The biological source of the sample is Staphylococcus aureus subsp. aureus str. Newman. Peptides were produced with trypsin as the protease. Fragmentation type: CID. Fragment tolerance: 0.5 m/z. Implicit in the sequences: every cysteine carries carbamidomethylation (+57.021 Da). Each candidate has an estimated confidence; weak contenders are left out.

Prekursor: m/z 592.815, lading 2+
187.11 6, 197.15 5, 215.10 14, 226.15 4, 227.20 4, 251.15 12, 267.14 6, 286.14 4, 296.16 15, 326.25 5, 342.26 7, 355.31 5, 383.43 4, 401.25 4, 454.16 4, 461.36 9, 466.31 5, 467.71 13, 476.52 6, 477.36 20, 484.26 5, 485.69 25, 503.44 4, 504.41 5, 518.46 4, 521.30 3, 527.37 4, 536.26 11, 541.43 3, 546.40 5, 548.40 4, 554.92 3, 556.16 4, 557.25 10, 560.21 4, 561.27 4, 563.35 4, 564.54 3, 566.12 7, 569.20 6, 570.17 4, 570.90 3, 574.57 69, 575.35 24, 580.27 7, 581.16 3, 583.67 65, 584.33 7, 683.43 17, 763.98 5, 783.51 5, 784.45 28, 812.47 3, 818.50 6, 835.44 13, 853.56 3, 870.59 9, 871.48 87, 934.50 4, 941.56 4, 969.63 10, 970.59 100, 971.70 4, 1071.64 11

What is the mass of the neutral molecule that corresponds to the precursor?
In daltons, 1183.615, from (m/z − 1.00728) × 2.

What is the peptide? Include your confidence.
- ITVSTNDVEAK[+8.0142], secure, 99%

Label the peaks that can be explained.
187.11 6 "a2", 197.15 5 "b2-H2O", 215.10 14 "b2", 226.15 4 "y2", 227.20 4 "n/a", 251.15 12 "n/a", 267.14 6 "n/a", 286.14 4 "n/a", 296.16 15 "b3-H2O", 326.25 5 "n/a", 342.26 7 "y6++", 355.31 5 "y3", 383.43 4 "b4-H2O", 401.25 4 "b4", 454.16 4 "n/a", 461.36 9 "n/a", 466.31 5 "n/a", 467.71 13 "n/a", 476.52 6 "n/a", 477.36 20 "n/a", 484.26 5 "b5-H2O", 485.69 25 "y9++", 503.44 4 "n/a", 504.41 5 "n/a", 518.46 4 "n/a", 521.30 3 "n/a", 527.37 4 "n/a", 536.26 11 "y10++", 541.43 3 "n/a", 546.40 5 "n/a", 548.40 4 "n/a", 554.92 3 "n/a", 556.16 4 "n/a", 557.25 10 "n/a", 560.21 4 "n/a", 561.27 4 "n/a", 563.35 4 "n/a", 564.54 3 "n/a", 566.12 7 "n/a", 569.20 6 "n/a", 570.17 4 "n/a", 570.90 3 "n/a", 574.57 69 "n/a", 575.35 24 "n/a", 580.27 7 "n/a", 581.16 3 "n/a", 583.67 65 "precursor-H2O++", 584.33 7 "n/a", 683.43 17 "y6", 763.98 5 "n/a", 783.51 5 "n/a", 784.45 28 "y7", 812.47 3 "b8-H2O", 818.50 6 "n/a", 835.44 13 "n/a", 853.56 3 "y8-H2O", 870.59 9 "n/a", 871.48 87 "y8", 934.50 4 "n/a", 941.56 4 "b9-H2O", 969.63 10 "n/a", 970.59 100 "y9", 971.70 4 "y9 13C", 1071.64 11 "y10"

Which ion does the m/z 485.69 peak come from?
m/z 485.69, ion y9++, the last 9 residues (VSTNDVEAK), charge 2+.

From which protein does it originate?
MutT/nudix family protein (NWMN_1571, A0A0H3KGZ4), residues 160 to 170.